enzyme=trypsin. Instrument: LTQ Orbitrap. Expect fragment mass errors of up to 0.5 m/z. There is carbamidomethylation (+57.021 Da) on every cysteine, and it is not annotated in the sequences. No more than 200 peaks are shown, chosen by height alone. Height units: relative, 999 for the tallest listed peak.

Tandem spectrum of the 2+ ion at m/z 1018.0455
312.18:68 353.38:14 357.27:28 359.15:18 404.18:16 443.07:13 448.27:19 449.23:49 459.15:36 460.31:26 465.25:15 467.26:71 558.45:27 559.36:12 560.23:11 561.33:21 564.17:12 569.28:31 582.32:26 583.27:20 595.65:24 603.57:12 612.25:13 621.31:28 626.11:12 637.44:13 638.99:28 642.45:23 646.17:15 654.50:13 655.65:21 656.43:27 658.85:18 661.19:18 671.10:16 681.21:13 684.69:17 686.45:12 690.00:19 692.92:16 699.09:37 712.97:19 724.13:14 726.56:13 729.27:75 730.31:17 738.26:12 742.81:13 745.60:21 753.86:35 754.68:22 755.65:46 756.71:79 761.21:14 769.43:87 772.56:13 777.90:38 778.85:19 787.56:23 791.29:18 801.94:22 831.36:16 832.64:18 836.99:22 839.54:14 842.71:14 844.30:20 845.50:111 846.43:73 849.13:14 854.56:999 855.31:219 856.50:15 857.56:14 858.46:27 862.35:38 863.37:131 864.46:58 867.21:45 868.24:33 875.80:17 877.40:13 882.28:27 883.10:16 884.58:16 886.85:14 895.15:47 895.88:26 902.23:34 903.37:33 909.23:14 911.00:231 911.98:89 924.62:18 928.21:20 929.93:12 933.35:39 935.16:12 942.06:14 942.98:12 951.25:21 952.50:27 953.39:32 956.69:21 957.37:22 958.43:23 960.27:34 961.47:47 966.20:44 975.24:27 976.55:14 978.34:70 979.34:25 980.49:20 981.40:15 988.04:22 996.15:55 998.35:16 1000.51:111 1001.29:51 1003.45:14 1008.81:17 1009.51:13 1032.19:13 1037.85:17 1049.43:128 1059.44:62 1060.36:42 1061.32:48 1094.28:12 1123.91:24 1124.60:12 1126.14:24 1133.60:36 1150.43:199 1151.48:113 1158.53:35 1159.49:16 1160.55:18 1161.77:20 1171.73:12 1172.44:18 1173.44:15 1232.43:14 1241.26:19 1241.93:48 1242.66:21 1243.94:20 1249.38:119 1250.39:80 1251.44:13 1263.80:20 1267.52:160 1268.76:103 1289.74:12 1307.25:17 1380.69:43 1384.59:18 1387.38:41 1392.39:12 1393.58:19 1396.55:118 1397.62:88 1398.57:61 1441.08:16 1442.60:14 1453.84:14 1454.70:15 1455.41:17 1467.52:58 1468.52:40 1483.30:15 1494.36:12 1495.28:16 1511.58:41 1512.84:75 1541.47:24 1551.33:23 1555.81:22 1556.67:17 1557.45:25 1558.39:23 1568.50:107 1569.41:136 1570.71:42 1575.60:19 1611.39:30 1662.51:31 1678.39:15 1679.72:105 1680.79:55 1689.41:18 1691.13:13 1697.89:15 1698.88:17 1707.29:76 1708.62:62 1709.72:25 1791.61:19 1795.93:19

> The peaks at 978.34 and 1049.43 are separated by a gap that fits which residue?
A difference of 71.09 is observed; it matches alanine (A), residue mass 71.04.

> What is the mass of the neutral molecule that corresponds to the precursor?
2034.076 Da, which is the difference m/z − 1.00728 multiplied by 2.

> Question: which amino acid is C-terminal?
Lysine (K)

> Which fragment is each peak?
y15++ 854.56, y16++ 911.00, y10+ 1150.43, y7+ 863.37, y9+ 1049.43, y11+ 1249.38, y12+ 1396.55, y10+ isotope 1151.48, y15-H2O++ 845.50, b15-H2O+ 1679.72, y12+ isotope 1397.62, y11+ isotope 1250.39, y6+ 729.27, y4+ 467.26, y8+ 978.34, y7+ isotope 864.46, y13+ 1511.58, b6-H2O+ 621.31, y8+ isotope 979.34, a9+ 958.43, y6+ isotope 730.31

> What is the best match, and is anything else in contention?
ITLPVDFVTADK[Label:13C(6)]FDENAK[Label:13C(6)] (99%)